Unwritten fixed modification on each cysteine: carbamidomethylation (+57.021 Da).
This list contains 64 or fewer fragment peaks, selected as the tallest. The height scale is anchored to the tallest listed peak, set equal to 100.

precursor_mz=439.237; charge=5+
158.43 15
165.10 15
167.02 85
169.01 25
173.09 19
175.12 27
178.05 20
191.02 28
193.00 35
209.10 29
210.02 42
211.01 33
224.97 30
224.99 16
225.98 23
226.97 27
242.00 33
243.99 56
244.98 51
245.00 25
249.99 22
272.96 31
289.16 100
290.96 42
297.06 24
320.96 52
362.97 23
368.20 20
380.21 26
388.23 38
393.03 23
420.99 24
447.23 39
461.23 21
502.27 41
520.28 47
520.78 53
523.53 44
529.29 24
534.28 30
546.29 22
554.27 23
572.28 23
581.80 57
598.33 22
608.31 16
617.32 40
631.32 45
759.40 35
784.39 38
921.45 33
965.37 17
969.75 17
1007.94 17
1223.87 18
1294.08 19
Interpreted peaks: y1 at 175.12, y3 at 289.16, y4 at 388.23, y5 at 502.27, y6 at 631.32, y7 at 759.40, y7^2 at 380.21, y10^2 at 529.29, b2 at 173.09, y10-H2O^2 at 520.28, y10-NH3^2 at 520.78
Best match: TADNRVIDHIQAVKENVGGR
Confidence in the match: fairly high
Other contenders: -
Calculated mass: 2191.1458 Da; Intensity explained: 25%; Bond coverage: 8 of 19; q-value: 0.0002; Observed mass: 2191.149 Da; Order not shown by the fragments: T1-A2, D3-I10, Q11-V13

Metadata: Species in the dataset: Leishmania tarentolae and Trypanosoma cruzi cruzi. Peptides were generated by digestion with trypsin. The peptides were measured on Q Exactive.